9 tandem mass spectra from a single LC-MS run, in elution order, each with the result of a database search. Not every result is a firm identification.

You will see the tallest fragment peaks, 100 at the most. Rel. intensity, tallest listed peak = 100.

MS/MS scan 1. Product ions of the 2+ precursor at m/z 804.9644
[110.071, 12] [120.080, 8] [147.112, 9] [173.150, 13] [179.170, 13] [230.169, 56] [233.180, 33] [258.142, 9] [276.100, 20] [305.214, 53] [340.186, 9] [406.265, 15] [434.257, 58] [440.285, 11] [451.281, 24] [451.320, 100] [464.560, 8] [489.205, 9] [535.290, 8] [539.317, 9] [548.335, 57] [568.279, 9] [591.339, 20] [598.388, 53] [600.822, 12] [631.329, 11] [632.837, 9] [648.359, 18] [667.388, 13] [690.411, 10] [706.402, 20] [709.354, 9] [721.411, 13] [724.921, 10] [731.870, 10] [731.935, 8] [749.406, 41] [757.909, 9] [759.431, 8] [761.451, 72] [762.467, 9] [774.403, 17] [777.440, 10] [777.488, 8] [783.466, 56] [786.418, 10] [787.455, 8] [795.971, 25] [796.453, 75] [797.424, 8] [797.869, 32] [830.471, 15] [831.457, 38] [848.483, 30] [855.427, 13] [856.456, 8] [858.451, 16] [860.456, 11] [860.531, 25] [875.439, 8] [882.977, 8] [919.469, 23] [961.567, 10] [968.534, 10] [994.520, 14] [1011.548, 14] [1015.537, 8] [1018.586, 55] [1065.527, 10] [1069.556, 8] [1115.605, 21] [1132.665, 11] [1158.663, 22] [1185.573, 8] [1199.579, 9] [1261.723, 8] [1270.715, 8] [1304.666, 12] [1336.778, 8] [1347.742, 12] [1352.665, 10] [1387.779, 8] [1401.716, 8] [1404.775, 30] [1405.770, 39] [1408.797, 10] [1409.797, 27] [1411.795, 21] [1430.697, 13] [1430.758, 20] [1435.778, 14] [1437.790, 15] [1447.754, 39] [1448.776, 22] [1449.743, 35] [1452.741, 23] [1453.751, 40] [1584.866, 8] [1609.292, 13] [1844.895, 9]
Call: (+304.21)-ER(+0.98)GTVYFK(+304.21)
Est. probability: 90%
Alternatives: none in contention
Explained intensity: 40%; Bonds covered: 7 of 7; Order taken from the database: none
Peaks accounted for: 120.080 -> immonium F, 258.142 -> int. GTV, 305.214 -> intact tag, 406.265 -> a1, 434.257 -> b1, 451.320 -> y1, 591.339 -> b2, 598.388 -> y2, 631.329 -> b3-NH3, 648.359 -> b3, 721.411 -> a4, 749.406 -> b4, 761.451 -> y3, 795.971 -> precursor-H2O++, 796.453 -> precursor-NH3++, 830.471 -> b5-H2O, 831.457 -> b5-NH3, 848.483 -> b5, 860.531 -> y4, 961.567 -> y5, 994.520 -> b6-NH3, 1011.548 -> b6, 1018.586 -> y6, 1158.663 -> y7-NH3

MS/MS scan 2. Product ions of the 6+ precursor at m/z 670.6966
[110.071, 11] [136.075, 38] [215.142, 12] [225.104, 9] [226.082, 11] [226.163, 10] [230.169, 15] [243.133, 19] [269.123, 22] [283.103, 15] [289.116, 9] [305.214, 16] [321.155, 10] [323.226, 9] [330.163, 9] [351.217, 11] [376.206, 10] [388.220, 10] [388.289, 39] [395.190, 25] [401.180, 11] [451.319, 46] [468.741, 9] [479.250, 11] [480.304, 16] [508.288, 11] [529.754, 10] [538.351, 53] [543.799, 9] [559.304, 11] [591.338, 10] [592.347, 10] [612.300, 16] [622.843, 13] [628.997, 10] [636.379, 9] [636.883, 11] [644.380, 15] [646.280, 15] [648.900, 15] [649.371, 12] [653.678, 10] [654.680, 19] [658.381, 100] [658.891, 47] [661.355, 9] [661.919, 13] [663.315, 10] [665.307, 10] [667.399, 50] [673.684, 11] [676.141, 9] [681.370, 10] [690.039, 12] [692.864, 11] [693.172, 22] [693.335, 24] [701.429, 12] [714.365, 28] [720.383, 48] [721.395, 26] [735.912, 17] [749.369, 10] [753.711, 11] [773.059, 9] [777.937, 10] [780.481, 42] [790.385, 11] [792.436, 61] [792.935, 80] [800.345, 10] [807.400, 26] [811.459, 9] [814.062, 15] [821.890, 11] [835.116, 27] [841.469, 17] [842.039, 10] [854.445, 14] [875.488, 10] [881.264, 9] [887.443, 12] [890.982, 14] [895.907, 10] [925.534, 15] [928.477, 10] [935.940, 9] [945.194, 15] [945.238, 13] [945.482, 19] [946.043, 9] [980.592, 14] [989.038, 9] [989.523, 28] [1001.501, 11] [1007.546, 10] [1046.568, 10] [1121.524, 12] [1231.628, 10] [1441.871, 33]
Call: (+304.21)-TGQEYK(+304.21)PGNPPAEIGQNISSNSSASILESK(+304.21) as its M+3 isotope
Est. probability: 90%
Alternatives: none in contention
Explained intensity: 38%; Bonds covered: 10 of 29; Order taken from the database: T1-Q3, Y5-K6, P7-N9, P10-E13, I14-A24, S25-I26
Peaks accounted for: 136.075 -> immonium Y, 226.163 -> y1++, 269.123 -> int. PGN, 305.214 -> intact tag, 330.163 -> int. LES, 395.190 -> int. PPAE, 451.319 -> y1, 538.351 -> y2, 591.338 -> b3, 592.347 -> b3 13C, 658.381 -> b6++, 667.399 -> y3, 701.429 -> int. K(+304.21)PGN, 720.383 -> b4, 780.481 -> y4, 792.436 -> b9++, 792.935 -> b9++ 13C, 980.592 -> y6, 989.523 -> b13++

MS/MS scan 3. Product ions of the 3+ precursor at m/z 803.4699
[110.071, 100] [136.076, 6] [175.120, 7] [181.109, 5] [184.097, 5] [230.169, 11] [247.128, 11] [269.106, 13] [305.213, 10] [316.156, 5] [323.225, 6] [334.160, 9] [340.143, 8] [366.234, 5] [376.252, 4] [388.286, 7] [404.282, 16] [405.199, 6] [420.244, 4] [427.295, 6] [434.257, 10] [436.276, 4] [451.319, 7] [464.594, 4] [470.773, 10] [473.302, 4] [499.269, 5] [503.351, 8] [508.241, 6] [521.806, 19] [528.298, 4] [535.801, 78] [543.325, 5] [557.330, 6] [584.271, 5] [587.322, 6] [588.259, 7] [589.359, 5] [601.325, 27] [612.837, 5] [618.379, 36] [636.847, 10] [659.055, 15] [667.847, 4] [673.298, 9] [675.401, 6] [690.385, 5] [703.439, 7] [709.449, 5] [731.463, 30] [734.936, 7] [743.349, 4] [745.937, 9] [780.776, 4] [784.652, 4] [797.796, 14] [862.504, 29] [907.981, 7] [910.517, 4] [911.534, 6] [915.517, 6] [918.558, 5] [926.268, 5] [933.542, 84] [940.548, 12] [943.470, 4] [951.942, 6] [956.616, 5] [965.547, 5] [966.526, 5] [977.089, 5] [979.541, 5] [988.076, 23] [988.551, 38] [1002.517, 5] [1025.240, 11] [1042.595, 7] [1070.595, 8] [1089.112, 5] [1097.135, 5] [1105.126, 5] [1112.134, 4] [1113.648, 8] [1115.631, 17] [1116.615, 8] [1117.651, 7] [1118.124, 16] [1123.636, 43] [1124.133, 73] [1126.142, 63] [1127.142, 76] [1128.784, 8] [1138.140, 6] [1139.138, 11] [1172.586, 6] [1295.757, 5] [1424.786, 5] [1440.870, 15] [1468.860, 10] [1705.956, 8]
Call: unidentified

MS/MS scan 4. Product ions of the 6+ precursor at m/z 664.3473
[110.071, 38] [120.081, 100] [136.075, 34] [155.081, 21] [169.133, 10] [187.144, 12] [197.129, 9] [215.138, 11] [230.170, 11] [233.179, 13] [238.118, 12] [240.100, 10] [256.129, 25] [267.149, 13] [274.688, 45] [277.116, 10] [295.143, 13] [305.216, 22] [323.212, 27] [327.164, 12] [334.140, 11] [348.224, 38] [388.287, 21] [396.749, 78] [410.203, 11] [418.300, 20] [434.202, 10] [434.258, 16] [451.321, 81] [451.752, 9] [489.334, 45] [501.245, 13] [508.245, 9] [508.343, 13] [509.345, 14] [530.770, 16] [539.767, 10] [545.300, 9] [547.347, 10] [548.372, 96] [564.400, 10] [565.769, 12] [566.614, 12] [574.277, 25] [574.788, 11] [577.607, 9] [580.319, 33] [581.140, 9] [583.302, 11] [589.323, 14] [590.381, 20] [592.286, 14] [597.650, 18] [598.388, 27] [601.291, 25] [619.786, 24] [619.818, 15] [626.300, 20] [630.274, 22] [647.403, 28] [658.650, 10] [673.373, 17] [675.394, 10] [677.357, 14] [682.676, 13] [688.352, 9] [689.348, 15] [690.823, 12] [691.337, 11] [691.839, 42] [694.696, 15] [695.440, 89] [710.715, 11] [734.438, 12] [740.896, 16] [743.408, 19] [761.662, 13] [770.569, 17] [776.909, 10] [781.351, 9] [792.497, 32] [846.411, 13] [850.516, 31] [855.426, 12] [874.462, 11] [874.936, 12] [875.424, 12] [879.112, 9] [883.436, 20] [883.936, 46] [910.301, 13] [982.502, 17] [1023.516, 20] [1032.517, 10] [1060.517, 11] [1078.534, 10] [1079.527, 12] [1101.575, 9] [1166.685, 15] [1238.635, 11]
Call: (+304.21)-FGAYMQVHIQNDGPVTIELESPAPGTATSDPK(+304.21) as its M+2 isotope
Est. probability: 45%
Alternatives: (+304.21)-FGAYMQVHIQN(+0.98)DGPVTIELESPAPGTATSDPK(+304.21) as its M+1 isotope (confidence 25%); (+304.21)-FGAYMQVHIQ(+0.98)NDGPVTIELESPAPGTATSDPK(+304.21) as its M+1 isotope (confidence 15%)
Peaks accounted for (best match): 110.071 -> immonium H, 120.081 -> immonium F, 136.075 -> immonium Y, 238.118 -> int. SPA-H2O, 256.129 -> int. SPA, 274.688 -> y2++, 305.216 -> intact tag, 327.164 -> int. APGT, 451.321 -> y1, 548.372 -> y2, 580.319 -> y9-H2O++, 589.323 -> y9++, 619.818 -> b8++, 673.373 -> y11++, 743.408 -> b4, 846.411 -> b12-NH3++, 874.462 -> b5, 874.936 -> b13-NH3++, 883.436 -> b13++, 883.936 -> b13++ 13C, 1023.516 -> b16-NH3++, 1101.575 -> b7, 1238.635 -> b8

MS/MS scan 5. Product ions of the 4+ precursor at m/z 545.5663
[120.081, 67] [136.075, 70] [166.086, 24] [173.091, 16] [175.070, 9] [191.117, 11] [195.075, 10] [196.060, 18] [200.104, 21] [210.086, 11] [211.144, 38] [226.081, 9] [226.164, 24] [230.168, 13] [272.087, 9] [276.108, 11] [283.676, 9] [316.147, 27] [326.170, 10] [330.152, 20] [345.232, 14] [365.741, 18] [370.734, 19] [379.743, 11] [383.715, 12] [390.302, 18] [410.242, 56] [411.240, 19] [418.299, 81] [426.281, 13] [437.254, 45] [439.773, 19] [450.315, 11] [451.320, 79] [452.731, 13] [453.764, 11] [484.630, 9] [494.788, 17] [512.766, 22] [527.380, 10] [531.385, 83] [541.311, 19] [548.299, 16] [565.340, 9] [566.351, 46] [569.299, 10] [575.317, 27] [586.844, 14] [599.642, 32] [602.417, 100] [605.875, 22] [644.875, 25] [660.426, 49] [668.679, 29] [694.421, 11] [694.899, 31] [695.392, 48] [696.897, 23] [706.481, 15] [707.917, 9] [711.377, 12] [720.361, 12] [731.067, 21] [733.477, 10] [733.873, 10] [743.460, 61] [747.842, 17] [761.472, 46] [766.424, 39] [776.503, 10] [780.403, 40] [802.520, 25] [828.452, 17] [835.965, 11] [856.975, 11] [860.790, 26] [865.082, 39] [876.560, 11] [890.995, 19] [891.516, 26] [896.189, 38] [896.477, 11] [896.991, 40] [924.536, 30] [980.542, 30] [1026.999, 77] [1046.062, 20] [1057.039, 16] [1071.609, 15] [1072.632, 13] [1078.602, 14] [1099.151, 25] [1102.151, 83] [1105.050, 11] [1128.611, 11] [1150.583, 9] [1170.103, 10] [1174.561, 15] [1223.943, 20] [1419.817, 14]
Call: (+304.21)-LLASSDPLAQIAEDK(+304.21)
Est. probability: 99%
Alternatives: none in contention
Explained intensity: 29%; Bonds covered: 9 of 14; Order taken from the database: S4-D6, P7-L8, A9-I11
Peaks accounted for: 226.164 -> y1++, 283.676 -> y2++, 326.170 -> int. DPL, 383.715 -> y4++, 390.302 -> a1, 410.242 -> int. PLAQ, 418.299 -> b1, 451.320 -> y1, 531.385 -> b2, 541.311 -> precursor-NH3++++, 566.351 -> y2, 602.417 -> b3, 644.875 -> y9++, 695.392 -> y3, 766.424 -> y4, 780.403 -> y12-H2O++, 891.516 -> b6, 1078.602 -> y7

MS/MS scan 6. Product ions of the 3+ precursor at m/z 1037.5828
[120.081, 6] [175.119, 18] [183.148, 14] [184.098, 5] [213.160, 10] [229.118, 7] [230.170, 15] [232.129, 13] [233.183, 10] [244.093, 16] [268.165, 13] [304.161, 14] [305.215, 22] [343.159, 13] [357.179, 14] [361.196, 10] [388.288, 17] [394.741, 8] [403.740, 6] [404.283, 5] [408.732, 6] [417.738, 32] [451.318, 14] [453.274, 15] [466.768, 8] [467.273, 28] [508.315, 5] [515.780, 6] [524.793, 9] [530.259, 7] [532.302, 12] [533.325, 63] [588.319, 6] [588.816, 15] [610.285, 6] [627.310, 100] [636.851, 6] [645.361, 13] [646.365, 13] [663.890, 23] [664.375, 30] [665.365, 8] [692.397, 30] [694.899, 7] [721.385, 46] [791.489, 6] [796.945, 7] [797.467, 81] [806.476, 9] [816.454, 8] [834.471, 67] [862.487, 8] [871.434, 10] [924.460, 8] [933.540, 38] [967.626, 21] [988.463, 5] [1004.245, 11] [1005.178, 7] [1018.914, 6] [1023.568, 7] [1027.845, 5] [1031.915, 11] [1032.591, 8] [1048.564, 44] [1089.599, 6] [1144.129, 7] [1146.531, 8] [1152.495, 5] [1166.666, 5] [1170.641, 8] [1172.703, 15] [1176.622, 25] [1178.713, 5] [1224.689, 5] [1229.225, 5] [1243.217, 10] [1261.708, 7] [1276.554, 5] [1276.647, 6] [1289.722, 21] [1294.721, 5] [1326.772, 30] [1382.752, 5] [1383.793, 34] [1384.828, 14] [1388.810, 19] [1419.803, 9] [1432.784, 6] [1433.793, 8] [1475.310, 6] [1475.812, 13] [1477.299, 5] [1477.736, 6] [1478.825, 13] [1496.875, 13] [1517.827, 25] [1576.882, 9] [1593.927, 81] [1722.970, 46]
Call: (+304.21)-K(+100.02)MGLVDQLVEPLGPGLK(+304.21)PPEER
Est. probability: 90%
Alternatives: none in contention
Explained intensity: 72%; Bonds covered: 18 of 21; Order taken from the database: P14-G15, L16-K17, P19-E20
Peaks accounted for: 175.119 -> y1, 213.160 -> int. LV, 229.118 -> int. VE, 244.093 -> int. DQ, 268.165 -> int. PLG, 304.161 -> y2, 305.215 -> intact tag, 343.159 -> int. VDQ, 357.179 -> int. DQL, 361.196 -> b3++, 408.732 -> b4-H2O++, 417.738 -> b4++, 467.273 -> b5++, 515.780 -> b6-H2O++, 524.793 -> b6++, 530.259 -> y4, 533.325 -> b1, 588.816 -> b7++, 610.285 -> y5-NH3, 627.310 -> y5, 636.851 -> b8-NH3++, 645.361 -> b8++, 646.365 -> b2-H2O, 663.890 -> y9++, 664.375 -> b2, 692.397 -> y10++, 694.899 -> b9++, 721.385 -> b3, 797.467 -> y12++, 806.476 -> a4, 816.454 -> b4-H2O, 834.471 -> b4, 933.540 -> b5, 1023.568 -> y16-NH3++, 1031.915 -> precursor-NH3+++, 1048.564 -> b6, 1089.599 -> y17++, 1172.703 -> y7, 1176.622 -> b7, 1261.708 -> a8, 1289.722 -> b8, 1326.772 -> y9, 1383.793 -> y10, 1496.875 -> y11, 1517.827 -> b10, 1576.882 -> y12-NH3, 1593.927 -> y12, 1722.970 -> y13

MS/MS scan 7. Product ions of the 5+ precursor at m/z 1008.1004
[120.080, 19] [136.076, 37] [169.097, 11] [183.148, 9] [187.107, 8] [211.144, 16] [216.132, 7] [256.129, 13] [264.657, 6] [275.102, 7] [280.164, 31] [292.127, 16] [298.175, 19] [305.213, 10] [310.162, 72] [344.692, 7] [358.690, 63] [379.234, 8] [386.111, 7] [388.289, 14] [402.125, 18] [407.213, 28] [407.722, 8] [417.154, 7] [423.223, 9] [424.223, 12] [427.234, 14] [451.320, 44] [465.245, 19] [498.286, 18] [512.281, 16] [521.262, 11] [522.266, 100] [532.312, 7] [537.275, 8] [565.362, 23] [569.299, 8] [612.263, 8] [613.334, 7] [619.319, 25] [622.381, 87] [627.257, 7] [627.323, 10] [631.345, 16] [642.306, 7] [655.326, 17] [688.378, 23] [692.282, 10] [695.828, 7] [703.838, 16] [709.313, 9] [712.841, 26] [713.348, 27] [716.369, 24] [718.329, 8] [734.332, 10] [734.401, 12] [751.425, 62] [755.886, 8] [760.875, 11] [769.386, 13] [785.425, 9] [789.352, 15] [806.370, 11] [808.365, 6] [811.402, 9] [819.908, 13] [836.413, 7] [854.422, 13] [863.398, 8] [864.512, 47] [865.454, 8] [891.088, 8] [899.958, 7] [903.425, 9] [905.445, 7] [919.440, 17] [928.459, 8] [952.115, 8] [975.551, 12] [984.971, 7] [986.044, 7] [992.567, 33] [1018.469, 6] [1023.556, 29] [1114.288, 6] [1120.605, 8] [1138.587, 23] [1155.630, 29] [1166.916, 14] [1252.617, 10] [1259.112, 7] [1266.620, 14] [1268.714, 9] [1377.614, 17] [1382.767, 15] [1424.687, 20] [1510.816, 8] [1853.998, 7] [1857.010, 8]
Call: (+304.21)-C(+57.02)GPPPPIDNGDITSFPLSVYAPASSVEYQC(+57.02)QNLYQLEGNK(+304.21) as its M+2 isotope
Est. probability: 99%
Alternatives: none in contention
Explained intensity: 54%; Bonds covered: 19 of 39; Order taken from the database: P5-I7, N9-D11, I12-A21, P22-Y28, Q29-C30
Peaks accounted for: 120.080 -> immonium F, 136.076 -> immonium Y, 169.097 -> int. AP, 183.148 -> int. PI-CO, 187.107 -> int. SV, 211.144 -> int. PI, 256.129 -> int. PAS, 280.164 -> int. PLS-H2O, 292.127 -> int. YQ, 298.175 -> int. PLS, 305.213 -> intact tag, 402.125 -> int. DNGD, 417.154 -> int. QC(+57.02)Q, 423.223 -> int. PPID, 451.320 -> y1, 465.245 -> b1, 522.266 -> b2, 565.362 -> y2, 612.263 -> int. PIDNGD, 619.319 -> b3, 622.381 -> y3, 631.345 -> int. PLSVYA, 688.378 -> a4, 716.369 -> b4, 734.401 -> y4-NH3, 751.425 -> y4, 864.512 -> y5, 899.958 -> y12++, 992.567 -> y6, 1023.556 -> b7, 1138.587 -> b8, 1155.630 -> y7, 1266.620 -> y19++, 1268.714 -> y8, 1382.767 -> y9, 1424.687 -> b11, 1510.816 -> y10

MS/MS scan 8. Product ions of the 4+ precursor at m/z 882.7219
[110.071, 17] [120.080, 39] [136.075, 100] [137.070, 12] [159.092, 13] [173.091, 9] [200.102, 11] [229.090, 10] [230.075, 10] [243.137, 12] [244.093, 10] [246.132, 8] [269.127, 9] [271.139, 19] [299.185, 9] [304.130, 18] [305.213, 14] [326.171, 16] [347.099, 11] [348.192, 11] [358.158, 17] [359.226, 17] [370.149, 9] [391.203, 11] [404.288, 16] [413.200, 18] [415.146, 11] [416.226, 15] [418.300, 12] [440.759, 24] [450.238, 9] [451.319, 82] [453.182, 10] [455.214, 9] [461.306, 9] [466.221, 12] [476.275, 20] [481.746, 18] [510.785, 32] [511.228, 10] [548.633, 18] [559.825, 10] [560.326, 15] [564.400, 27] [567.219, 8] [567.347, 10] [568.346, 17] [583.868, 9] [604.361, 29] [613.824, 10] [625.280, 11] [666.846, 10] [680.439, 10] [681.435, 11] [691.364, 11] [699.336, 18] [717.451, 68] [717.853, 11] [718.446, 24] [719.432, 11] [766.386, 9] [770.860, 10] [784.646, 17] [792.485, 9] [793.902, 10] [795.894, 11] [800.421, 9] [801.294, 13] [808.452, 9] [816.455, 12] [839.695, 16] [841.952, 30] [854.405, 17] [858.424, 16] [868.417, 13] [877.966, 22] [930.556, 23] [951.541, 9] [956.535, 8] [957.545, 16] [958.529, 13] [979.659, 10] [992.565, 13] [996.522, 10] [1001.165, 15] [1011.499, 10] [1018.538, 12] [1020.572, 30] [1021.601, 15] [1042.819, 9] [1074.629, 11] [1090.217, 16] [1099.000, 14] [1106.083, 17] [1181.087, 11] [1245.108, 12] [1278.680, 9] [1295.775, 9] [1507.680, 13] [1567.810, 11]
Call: (+304.21)-AVEIYASVAQLSPLDSETLENEANNIK(+304.21) as its M+1 isotope
Est. probability: 70%
Alternatives: (+304.21)-AVEIYASVAQLSPLDSETLEN(+0.98)EANNIK(+304.21) (confidence 15%)
Peaks accounted for (best match): 136.075 -> immonium Y, 305.213 -> intact tag, 326.171 -> int. PLD, 348.192 -> int. IYA, 413.200 -> int. SPLD, 451.319 -> y1, 564.400 -> y2, 604.361 -> b3, 717.451 -> b4, 792.485 -> y4, 877.966 -> precursor-H2O++++, 951.541 -> b6, 992.565 -> y6, 1020.572 -> b7-H2O, 1567.810 -> y26-NH3++

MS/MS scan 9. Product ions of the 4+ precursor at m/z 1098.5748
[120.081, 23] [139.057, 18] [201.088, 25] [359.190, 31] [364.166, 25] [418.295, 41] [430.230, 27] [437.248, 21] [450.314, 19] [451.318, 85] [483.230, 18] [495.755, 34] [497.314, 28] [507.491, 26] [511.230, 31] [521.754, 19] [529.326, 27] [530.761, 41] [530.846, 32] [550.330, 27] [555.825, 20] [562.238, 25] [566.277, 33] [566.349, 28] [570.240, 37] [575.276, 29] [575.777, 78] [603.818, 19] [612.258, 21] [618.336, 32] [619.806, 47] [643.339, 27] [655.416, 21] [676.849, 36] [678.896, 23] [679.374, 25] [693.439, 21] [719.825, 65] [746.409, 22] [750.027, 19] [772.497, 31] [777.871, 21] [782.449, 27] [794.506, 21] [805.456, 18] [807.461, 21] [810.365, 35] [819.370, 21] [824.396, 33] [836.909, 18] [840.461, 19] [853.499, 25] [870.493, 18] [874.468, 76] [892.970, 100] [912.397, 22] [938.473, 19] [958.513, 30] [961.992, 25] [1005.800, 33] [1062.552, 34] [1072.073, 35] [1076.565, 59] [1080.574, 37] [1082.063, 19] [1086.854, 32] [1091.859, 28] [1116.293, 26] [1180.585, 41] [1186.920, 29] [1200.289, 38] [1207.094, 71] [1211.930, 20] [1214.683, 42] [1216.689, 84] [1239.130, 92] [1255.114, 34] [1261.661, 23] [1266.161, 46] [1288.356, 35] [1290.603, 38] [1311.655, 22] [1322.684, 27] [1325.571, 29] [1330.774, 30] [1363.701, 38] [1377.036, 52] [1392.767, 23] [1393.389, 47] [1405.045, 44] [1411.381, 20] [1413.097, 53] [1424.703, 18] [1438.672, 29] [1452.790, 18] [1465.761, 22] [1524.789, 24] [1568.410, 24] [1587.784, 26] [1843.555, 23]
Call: (+304.21)-LTC(+57.02)NDTSAALLISHIVQSEIGDFDEALDREHLAK(+304.21) as its M+1 isotope
Est. probability: 80%
Alternatives: (+304.21)-LTC(+57.02)N(+0.98)DTSAALLISHIVQSEIGDFDEALDREHLAK(+304.21) (confidence 5%)
Peaks accounted for (best match): 120.081 -> immonium F, 418.295 -> b1, 451.318 -> y1, 529.326 -> y6++, 678.896 -> y9++, 679.374 -> b3, 772.497 -> y4, 874.468 -> y12++, 938.473 -> y22+++, 1180.585 -> y18-NH3++, 1363.701 -> y21++

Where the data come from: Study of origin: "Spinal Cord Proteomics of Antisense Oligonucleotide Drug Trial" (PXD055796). Sample: Homo sapiens. enzyme=trypsin. Acquisition: HCD on Orbitrap Astral.